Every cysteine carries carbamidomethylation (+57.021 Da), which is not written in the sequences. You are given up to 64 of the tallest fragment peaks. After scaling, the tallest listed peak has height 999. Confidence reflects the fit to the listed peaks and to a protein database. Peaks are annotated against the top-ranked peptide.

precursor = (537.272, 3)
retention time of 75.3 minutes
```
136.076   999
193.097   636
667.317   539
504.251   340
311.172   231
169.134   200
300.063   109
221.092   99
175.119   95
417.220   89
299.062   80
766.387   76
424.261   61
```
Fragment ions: y1 = 175.119 | y4 = 417.220 | y5 = 504.251 | y6 = 667.317 | y7 = 766.387 | b2 = 221.092 | a2 = 193.097 | internal-PVN = 311.172 | immonium Y = 136.076
Possible sequences:
#1 GYEAPVNLVYSAGNR	fairly confident
Modifications: none
Elemental formula: C71H108N20O23
Calculated mass: 1608.7896 Da
Share of listed intensity explained: 87%
Backbone bonds with an ion: 6 of 14
Residues the ladder does not order: G1-Y2, E3-L8, A12-N14

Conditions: Sample: Microbacterium sp. LEw-1055. Sample conditions: strain: Viu22. Cleavage enzyme: trypsin. Instrument for these spectra: Q Exactive HF.